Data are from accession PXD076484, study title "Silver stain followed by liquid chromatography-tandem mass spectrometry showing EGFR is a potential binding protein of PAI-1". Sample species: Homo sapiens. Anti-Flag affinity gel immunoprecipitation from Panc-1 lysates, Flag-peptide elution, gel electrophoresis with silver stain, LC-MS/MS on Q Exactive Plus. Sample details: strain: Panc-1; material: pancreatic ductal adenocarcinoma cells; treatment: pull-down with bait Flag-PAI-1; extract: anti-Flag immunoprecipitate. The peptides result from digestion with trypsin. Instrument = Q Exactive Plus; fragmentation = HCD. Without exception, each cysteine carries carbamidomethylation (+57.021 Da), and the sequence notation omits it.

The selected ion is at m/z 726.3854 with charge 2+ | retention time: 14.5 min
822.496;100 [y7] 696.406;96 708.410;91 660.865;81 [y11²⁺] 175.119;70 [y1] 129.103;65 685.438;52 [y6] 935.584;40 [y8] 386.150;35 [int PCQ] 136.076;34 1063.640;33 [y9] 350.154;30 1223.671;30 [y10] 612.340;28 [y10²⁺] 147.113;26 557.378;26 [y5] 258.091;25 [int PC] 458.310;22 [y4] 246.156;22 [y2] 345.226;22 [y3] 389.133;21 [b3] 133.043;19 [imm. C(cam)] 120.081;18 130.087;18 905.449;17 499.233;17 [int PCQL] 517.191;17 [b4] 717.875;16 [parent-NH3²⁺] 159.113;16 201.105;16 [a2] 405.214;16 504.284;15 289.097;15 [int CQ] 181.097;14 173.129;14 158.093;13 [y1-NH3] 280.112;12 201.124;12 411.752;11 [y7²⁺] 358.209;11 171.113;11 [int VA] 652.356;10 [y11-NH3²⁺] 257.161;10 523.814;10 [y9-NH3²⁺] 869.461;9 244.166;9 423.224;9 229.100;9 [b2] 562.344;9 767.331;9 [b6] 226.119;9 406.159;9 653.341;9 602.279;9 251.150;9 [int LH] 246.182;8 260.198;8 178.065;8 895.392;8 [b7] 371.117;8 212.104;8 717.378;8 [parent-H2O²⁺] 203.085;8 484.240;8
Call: MPCQLHQVIVAR, 99%
Modifications: only the fixed ones | Chemical formula: C62H106N20O16S2 | Mass error: +1.7 ppm | Intensity explained: 55% | Backbone bonds with an ion: 11 of 11 | Protein's organism: Homo sapiens | Observed mass: 1450.756 Da | Stretches of unproven order: none